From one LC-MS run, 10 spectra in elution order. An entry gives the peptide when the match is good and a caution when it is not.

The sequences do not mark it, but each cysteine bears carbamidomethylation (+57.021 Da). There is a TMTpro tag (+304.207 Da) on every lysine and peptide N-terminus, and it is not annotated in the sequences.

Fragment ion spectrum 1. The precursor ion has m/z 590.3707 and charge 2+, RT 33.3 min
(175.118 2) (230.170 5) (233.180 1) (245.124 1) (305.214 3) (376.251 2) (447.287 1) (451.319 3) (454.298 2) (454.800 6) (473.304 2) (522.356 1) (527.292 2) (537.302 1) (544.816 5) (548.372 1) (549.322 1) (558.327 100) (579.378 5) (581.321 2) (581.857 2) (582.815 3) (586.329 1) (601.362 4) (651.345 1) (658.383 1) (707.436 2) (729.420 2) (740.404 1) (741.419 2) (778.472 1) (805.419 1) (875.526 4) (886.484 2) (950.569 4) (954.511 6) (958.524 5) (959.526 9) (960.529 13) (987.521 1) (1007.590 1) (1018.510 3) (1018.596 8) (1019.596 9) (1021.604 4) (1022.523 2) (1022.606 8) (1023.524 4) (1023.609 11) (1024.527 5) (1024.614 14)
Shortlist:
  APGAGAK: 50%
  another sequence or form: 50%
Measured neutral mass: 1178.727 Da
Annotated peaks: 451.32: y1, 522.36: y2, 579.38: y3, 707.44: y5, 376.25: b1, 473.30: b2, 601.36: b4, 658.38: b5, 729.42: b6, 581.86: prec-NH3^2+, 305.21: tag ion

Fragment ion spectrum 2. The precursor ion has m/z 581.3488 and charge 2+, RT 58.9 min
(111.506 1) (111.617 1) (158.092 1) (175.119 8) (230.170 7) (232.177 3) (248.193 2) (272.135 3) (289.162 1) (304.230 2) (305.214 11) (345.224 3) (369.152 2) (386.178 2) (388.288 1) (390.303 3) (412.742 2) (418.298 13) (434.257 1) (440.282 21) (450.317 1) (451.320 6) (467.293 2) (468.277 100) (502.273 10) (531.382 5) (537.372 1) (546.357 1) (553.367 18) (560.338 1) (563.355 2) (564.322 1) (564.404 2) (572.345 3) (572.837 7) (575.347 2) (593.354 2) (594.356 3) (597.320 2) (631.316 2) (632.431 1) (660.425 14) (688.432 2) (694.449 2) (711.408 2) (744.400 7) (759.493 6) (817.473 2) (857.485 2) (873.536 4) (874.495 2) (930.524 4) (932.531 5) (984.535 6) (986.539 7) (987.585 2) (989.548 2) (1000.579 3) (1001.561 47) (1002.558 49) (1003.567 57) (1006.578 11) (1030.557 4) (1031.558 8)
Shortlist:
  LLEVNNR: 99%
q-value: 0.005; Measured neutral mass: 1160.683 Da
Annotated peaks: 175.12: y1, 289.16: y2, 502.27: y4, 631.32: y5, 744.40: y6, 418.30: b1, 531.38: b2, 660.43: b3, 759.49: b4, 873.54: b5, 987.59: b6, 158.09: y1-NH3, 272.14: y2-NH3, 386.18: y3-NH3, 390.30: a1, 632.43: a3, 572.35: prec-H2O^2+, 572.84: prec-NH3^2+, 305.21: tag ion

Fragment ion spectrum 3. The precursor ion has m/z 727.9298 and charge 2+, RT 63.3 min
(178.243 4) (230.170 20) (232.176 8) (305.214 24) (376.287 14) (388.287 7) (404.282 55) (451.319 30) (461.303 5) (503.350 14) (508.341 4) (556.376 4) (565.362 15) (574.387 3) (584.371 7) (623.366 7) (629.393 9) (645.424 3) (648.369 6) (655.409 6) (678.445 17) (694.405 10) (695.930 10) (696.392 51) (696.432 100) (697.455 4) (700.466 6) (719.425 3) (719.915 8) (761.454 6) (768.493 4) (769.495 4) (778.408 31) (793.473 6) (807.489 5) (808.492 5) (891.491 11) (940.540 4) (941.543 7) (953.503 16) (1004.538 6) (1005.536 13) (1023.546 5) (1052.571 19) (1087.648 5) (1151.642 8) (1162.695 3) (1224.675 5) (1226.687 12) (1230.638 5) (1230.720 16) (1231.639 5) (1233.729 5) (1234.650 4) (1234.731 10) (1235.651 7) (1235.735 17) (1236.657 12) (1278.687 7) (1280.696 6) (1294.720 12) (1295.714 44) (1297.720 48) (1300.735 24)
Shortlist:
  PM[Oxidation]VLAGDK: 55%
  another sequence or form: 45%
Measured neutral mass: 1453.845 Da
Annotated peaks: 451.32: y1, 623.37: y3, 694.41: y4, 807.49: y5, 648.37: b3, 761.45: b4, 1004.54: b7, 584.37: b3-CH4SO, 697.46: b4-CH4SO, 768.49: b5-CH4SO, 940.54: b7-CH4SO, 695.93: prec-CH4SO^2+, 305.21: tag ion

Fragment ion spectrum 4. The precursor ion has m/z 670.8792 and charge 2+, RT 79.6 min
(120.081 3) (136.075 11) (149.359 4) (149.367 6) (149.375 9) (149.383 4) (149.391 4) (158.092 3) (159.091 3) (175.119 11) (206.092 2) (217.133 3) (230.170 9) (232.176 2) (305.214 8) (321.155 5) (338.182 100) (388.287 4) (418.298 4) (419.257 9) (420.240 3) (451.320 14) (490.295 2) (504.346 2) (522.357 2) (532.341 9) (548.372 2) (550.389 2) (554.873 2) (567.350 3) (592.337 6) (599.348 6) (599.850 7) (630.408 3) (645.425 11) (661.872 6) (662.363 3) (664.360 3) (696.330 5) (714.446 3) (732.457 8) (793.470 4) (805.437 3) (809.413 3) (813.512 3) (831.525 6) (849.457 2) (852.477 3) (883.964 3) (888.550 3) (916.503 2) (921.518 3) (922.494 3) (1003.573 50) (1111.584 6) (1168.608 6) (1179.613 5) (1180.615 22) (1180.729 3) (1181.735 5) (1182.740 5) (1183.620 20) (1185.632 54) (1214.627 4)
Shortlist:
  NLLSVGDYR: 99%
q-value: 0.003; Measured neutral mass: 1339.744 Da
Annotated peaks: 175.12: y1, 338.18: y2, 696.33: y6, 809.41: y7, 922.49: y8, 419.26: b1, 532.34: b2, 645.43: b3, 732.46: b4, 831.53: b5, 888.55: b6, 1003.57: b7, 158.09: y1-NH3, 321.16: y2-NH3, 714.45: b4-H2O, 813.51: b5-H2O, 504.35: a2, 661.87: prec-H2O^2+, 662.36: prec-NH3^2+, 136.08: imm Y, 305.21: tag ion

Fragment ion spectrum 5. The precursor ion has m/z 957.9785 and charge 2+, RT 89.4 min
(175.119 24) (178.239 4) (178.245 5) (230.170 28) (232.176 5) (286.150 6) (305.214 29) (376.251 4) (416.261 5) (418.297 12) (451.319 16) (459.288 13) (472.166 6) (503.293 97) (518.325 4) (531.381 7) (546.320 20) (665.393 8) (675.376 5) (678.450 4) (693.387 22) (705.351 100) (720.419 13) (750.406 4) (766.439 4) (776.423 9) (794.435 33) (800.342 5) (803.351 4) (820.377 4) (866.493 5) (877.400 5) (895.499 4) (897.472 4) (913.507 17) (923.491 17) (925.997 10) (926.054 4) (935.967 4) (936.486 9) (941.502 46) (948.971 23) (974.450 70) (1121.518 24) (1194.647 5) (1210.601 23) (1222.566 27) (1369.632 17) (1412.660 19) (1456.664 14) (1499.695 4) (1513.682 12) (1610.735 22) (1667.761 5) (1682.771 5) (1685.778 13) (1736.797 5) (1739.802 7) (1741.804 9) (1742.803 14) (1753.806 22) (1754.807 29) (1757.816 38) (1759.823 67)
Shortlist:
  PGSFTFPGDSDSLQR: 99%
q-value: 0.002; Measured neutral mass: 1913.942 Da
Annotated peaks: 175.12: y1, 416.26: y3, 503.29: y4, 705.35: y6, 820.38: y7, 877.40: y8, 974.45: y9, 1121.52: y10, 1222.57: y11, 1369.63: y12, 1456.66: y13, 1513.68: y14, 459.29: b2, 546.32: b3, 693.39: b4, 794.44: b5, 941.50: b6, 1210.60: b9, 1412.66: b11, 1499.70: b12, 286.15: y2-NH3, 803.35: y7-NH3, 675.38: b4-H2O, 776.42: b5-H2O, 923.49: b6-H2O, 518.33: a3, 665.39: a4, 766.44: a5, 913.51: a6, 948.97: prec-H2O^2+, 472.17: int(PGDSD), 305.21: tag ion

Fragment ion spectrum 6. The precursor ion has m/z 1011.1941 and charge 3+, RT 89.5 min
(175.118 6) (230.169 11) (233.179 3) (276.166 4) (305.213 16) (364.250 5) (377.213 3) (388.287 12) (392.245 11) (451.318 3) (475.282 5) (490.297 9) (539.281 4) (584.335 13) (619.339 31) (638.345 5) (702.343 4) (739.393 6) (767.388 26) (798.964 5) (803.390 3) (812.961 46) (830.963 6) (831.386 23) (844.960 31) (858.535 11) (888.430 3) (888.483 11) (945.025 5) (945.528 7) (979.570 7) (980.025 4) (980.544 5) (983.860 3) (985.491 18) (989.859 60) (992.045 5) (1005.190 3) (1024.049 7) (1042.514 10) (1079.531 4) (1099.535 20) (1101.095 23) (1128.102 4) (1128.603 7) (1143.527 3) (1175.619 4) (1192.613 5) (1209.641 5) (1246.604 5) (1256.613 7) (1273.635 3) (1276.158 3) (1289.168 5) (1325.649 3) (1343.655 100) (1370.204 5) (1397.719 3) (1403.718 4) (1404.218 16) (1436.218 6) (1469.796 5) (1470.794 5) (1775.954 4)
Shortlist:
  SM[Oxidation]YEPGSALKPFGGPPGDELTTR: 99%
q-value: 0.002; Measured neutral mass: 3030.560 Da
Annotated peaks: 175.12: y1, 276.17: y2, 377.21: y3, 490.30: y4, 619.34: y5, 985.49: y9, 1042.51: y10, 1099.54: y11, 1246.60: y12, 1343.66: y13, 1775.95: y14, 888.48: y14^2+, 945.03: y15^2+, 980.54: y16^2+, 1101.10: y19^2+, 392.25: b1, 539.28: b2, 702.34: b3, 831.39: b4, 1143.53: b8, 1256.61: b9, 844.96: b10^2+, 1024.05: b14^2+, 1325.65: y13-H2O, 475.28: b2-CH4SO, 638.35: b3-CH4SO, 767.39: b4-CH4SO, 1079.53: b8-CH4SO, 1192.61: b9-CH4SO, 1370.20: b21-NH3^2+, 364.25: a1, 803.39: a4, 989.86: prec-CH4SO^3+, 1005.19: prec-H2O^3+, 858.54: int(PGSALK), 305.21: tag ion, 945.53: y15^2+ isotope

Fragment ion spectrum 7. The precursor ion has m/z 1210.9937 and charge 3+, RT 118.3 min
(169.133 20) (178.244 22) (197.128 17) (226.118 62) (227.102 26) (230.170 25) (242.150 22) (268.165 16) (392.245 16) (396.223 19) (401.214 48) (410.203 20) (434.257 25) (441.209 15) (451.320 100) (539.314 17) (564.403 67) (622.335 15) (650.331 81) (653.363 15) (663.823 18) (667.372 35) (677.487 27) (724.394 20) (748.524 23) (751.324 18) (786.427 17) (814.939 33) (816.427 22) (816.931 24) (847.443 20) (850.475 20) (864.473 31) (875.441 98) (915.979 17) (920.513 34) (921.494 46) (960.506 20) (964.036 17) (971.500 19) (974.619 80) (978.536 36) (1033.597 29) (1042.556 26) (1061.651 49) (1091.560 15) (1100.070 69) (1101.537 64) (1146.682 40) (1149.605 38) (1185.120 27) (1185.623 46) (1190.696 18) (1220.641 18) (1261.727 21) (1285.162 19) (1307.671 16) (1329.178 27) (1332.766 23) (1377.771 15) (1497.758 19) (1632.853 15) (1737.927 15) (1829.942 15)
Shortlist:
  SFQGPVLIGSSHGGVNIEDVAAESPEAIIK picked at isotope +1: 99%
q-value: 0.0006; Measured neutral mass: 3629.959 Da (M+1 peak)
Annotated peaks: 451.32: y1, 564.40: y2, 677.49: y3, 748.52: y4, 974.62: y6, 1061.65: y7, 1190.70: y8, 1261.73: y9, 1332.77: y10, 392.25: b1, 539.31: b2, 667.37: b3, 724.39: b4, 920.51: b6, 1033.60: b7, 1146.68: b8, 1377.77: b11, 786.43: b13^2+, 814.94: b14^2+, 864.47: b15^2+, 921.49: b16^2+, 1042.56: b18^2+, 1100.07: b19^2+, 1149.61: b20^2+, 1185.12: b21^2+, 1220.64: b22^2+, 1285.16: b23^2+, 1091.56: b19-NH3^2+, 169.13: int(PV-CO), 197.13: int(PV), 227.10: int(PE), 242.15: int(VAA), 1185.62: b21^2+ isotope

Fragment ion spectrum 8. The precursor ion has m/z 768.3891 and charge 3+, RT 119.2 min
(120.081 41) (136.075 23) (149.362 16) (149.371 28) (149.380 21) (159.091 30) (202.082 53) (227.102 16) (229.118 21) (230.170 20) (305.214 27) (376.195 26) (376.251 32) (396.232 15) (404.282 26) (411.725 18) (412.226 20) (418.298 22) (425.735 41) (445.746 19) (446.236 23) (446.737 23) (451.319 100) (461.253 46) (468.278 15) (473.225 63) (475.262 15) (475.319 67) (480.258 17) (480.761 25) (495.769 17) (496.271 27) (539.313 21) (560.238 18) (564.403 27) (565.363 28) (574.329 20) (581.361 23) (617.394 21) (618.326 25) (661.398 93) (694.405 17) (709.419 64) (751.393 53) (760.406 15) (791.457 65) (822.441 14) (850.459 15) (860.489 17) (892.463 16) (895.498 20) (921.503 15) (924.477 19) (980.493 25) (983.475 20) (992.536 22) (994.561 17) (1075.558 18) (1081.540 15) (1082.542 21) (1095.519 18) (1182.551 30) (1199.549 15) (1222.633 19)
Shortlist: unidentified
Measured neutral mass: 2302.145 Da

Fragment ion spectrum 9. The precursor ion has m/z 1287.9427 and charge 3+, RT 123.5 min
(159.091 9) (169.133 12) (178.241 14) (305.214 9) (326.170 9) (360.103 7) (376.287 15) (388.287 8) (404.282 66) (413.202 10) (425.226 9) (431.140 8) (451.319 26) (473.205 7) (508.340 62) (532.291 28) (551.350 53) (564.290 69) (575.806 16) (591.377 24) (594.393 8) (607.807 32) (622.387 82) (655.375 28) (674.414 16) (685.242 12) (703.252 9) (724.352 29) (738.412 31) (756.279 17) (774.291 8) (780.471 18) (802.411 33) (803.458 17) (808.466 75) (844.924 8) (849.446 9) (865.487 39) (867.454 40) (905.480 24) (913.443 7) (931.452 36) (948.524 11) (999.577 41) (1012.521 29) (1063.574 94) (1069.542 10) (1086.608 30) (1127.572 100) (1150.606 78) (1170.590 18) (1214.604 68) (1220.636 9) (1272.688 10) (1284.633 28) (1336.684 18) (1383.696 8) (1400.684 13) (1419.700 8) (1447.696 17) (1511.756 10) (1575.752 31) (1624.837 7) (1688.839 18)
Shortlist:
  VFAWGM[Oxidation]GTNYQLGTGQDEDAWSPVEMM[Dioxidation]GK: 65%
  VFAWGM[Oxidation]GTNYQLGTGQDEDAWSPVEM[Dioxidation]MGK: 20%
Same sequence; the site is what is uncertain.
Measured neutral mass: 3860.806 Da
Annotated peaks (top candidate): 451.32: y1, 508.34: y2, 802.41: y4, 931.45: y5, 1127.57: y7, 564.29: y7^2+, 1214.60: y8, 607.81: y8^2+, 1400.68: y9, 404.28: b1, 551.35: b2, 622.39: b3, 808.47: b4, 865.49: b5, 1012.52: b6, 1069.54: b7, 1170.59: b8, 1284.63: b9, 1447.70: b10, 1575.75: b11, 1688.84: b12, 913.44: y5-H2O, 948.52: b6-CH4SO, 1220.64: b9-CH4SO, 1383.70: b10-CH4SO, 1511.76: b11-CH4SO, 1624.84: b12-CH4SO, 376.29: a1, 594.39: a3, 780.47: a4, 1419.70: a10, 326.17: int(PVE), 360.10: int(DED), 413.20: int(SPVE), 431.14: int(DEDA), 159.09: imm W, 305.21: tag ion

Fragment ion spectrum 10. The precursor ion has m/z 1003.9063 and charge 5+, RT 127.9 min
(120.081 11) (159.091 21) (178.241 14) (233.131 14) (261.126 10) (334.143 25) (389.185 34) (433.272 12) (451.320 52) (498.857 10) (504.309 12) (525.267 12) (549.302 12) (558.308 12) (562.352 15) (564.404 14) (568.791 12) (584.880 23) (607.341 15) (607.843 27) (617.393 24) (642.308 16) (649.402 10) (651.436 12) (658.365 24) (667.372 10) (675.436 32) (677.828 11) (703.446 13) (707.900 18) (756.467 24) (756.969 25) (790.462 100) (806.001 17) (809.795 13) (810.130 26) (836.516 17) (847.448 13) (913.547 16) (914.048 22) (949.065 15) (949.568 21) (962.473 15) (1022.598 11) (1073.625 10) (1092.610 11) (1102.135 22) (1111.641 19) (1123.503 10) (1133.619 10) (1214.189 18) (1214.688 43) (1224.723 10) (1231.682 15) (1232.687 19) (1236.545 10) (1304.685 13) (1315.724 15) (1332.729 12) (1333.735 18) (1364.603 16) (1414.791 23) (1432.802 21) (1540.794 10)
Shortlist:
  QAIDDDCNQTGQM[Oxidation]TAGFLDWPQGTFASQVTLEGDKLK picked at isotope +1: 65%
  QAIDDDCNQTGQMTAGFLDW[Oxidation]PQGTFASQVTLEGDKLK picked at isotope +1: 30%
Same sequence; the site is what is uncertain.
Measured neutral mass: 5014.495 Da (M+1 peak)
Annotated peaks (top candidate): 451.32: y1, 564.40: y2, 498.86: y3^2+, 584.88: y5^2+, 649.40: y6^2+, 756.47: y8^2+, 806.00: y9^2+, 913.55: y11^2+, 949.07: y12^2+, 1022.60: y13^2+, 1214.19: y17^2+, 809.80: y17^3+, 433.27: b1, 504.31: b2, 617.39: b3, 847.45: b5, 962.47: b6, 1236.55: b8, 1364.60: b9, 120.08: imm F, 159.09: imm W, 756.97: y8^2+ isotope, 810.13: y17^3+ isotope, 914.05: y11^2+ isotope, 949.57: y12^2+ isotope, 1214.69: y17^2+ isotope

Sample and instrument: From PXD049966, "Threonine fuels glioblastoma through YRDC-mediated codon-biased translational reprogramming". The sample comes from Homo sapiens. The protease here was trypsin. MS2 spectra: HCD, acquired on Orbitrap Fusion Lumos.